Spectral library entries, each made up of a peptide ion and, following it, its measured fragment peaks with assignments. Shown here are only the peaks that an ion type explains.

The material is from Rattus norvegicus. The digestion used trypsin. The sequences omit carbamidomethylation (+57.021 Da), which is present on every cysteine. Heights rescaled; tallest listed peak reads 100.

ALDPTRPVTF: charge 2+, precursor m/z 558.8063
<peaks>
mz:86.097 int:100 immonium L/I
mz:120.081 int:22 immonium F
mz:157.133 int:65 a2
mz:166.086 int:15 y1
mz:185.128 int:23 b2
mz:201.123 int:6 VT internal
mz:229.118 int:9 LD internal
mz:267.134 int:9 y2
mz:300.155 int:7 b3
mz:355.210 int:8 PTR internal
mz:720.403 int:10 y6
mz:817.456 int:92 y7
mz:932.483 int:24 y8
</peaks>
How sure: firm, 99%

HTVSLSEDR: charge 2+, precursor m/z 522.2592
<peaks>
mz:86.097 int:25 immonium L/I
mz:110.072 int:100 immonium H
mz:175.119 int:25 y1
mz:239.113 int:20 b2
mz:290.147 int:9 y2
mz:513.253 int:21 p-H2O^2
mz:706.335 int:18 y6
mz:805.405 int:37 y7
mz:906.453 int:28 y8
</peaks>
How sure: firm, 99%